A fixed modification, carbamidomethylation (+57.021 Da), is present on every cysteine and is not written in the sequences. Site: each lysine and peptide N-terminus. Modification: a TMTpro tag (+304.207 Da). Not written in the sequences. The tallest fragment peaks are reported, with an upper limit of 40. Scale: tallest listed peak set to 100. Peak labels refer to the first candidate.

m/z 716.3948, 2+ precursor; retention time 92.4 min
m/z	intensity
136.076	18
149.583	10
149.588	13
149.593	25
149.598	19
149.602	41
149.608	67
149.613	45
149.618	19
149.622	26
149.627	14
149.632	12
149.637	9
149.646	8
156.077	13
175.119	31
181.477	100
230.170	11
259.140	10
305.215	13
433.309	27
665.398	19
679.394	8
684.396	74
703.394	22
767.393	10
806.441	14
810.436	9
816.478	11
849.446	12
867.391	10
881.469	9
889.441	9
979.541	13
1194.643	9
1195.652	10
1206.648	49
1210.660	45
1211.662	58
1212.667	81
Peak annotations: 684.396 prec-CH4SO++ | 175.119 y1+ | 703.394 b4-CH4SO+ | 665.398 y5+ | 136.076 Imm-Y | 979.541 b6-CH4SO+ | 305.215 whole tag | 816.478 b5-CH4SO+ | 767.393 b4+ | 259.140 y2-NH3+ | 881.469 y7+
ID: M(ox)VSEIYLTR [probable, 90%]
Mods: oxidation on M1
Calculated monoisotopic mass: 1430.7764 Da
Precursor error: -0.9 ppm
Matched intensity: 23%
Observed mass: 1430.775 Da

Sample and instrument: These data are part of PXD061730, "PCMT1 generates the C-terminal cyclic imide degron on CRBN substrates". Species listed for the study: Homo sapiens and Mus musculus. Urea lysis, reduction and alkylation, methanol-chloroform precipitation, Lys-C/trypsin digestion, TMTpro 16-plex labelling, high-pH reverse-phase fractionation into 20 pooled fractions, LC-MS/MS on an Orbitrap Eclipse. Conditions of this sample: run type: fraction series; material: hippocampus; tmt channels: wild type and Crbn knockout mice (4 each); fraction: 14. The digesting enzyme was trypsin. Mass spectrometer: Orbitrap Eclipse. Fragmentation method: HCD.